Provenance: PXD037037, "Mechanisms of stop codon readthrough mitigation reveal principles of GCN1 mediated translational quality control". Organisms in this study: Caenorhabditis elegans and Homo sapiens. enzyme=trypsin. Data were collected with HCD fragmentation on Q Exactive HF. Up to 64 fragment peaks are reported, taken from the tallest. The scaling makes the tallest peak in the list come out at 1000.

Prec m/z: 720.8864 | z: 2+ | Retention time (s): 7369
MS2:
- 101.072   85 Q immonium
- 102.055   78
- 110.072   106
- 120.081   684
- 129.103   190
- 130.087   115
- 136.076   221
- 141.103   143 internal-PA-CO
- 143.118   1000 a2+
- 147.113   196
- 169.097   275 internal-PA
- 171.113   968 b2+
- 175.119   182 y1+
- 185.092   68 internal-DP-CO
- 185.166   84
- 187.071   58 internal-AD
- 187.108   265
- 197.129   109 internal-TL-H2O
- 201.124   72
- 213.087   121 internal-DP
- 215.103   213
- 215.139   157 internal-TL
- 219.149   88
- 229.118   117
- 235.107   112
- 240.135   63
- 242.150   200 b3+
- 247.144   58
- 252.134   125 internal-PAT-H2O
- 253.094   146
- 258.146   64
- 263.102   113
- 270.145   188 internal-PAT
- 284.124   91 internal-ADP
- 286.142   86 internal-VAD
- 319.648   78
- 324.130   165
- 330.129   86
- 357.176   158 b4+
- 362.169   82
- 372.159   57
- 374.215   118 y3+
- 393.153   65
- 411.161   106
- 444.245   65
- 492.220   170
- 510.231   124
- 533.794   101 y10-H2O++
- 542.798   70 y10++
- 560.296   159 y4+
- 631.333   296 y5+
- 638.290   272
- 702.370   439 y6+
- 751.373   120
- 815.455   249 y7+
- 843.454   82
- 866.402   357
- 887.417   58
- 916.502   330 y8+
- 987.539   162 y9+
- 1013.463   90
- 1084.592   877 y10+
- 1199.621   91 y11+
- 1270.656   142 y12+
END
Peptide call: AVADPATLAAWAQR
Confidence: secure
Chemical formula: C64H101N19O19
Matched intensity: 59%
Cleavages seen: 11 of 13
Organism: Caenorhabditis elegans
Neutral mass: 1439.758 Da
Specificity: one end was not made by the enzyme